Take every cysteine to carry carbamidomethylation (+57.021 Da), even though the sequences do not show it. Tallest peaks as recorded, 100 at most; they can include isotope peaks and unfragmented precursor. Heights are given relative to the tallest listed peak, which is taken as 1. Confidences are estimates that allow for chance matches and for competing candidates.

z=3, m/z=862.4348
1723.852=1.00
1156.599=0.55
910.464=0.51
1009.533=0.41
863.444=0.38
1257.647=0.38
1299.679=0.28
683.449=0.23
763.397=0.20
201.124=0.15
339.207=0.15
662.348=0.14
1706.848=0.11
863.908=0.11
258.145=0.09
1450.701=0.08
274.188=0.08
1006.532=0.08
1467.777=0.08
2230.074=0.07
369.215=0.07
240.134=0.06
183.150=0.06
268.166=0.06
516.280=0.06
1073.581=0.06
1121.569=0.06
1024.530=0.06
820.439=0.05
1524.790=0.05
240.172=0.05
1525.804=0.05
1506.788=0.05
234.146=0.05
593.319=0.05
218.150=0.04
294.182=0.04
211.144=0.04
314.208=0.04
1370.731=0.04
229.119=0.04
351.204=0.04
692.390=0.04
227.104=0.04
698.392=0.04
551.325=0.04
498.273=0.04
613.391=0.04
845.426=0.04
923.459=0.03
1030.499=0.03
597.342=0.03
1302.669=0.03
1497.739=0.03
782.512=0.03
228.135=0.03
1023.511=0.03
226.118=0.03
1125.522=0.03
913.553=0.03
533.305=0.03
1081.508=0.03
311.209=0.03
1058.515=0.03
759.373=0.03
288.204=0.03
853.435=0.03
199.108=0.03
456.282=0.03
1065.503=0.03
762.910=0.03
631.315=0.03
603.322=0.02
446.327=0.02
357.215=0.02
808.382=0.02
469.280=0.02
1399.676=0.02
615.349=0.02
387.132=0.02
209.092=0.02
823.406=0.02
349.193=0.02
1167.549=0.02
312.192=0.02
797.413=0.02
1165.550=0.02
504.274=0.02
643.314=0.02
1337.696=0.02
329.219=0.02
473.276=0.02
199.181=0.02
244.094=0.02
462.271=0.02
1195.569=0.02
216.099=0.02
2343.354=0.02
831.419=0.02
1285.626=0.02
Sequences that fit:
* GVTVVIGNHFYNYDSVQVMLMAK (highly likely, 90%)
Modified residues: none
Elemental formula: C117H181N29O33S2
Precursor error: +0.3 ppm
Cleavages seen: 11 of 22
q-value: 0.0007
Protein: Hemopexin (hpx, Q6PHG2)
Peak annotations: y2-NH3 201.124, y2 218.150, b3-H2O 240.134, b3 258.145, a4 329.219, b4-H2O 339.207, y3 349.193, b4 357.215, b5 456.282, y4 462.271, b10-NH3(2+) 504.274, y5 593.319, y6 692.390, y7 820.439, y9 1006.532, y18(2+) 1065.503, y10 1121.569

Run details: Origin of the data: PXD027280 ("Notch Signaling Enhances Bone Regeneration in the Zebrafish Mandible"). Sampled organism(s): Danio rerio. The peptides result from digestion with trypsin. The mass spectrometer was Q Exactive HF. The software merged each recognised isotope cluster into one peak at charge 1.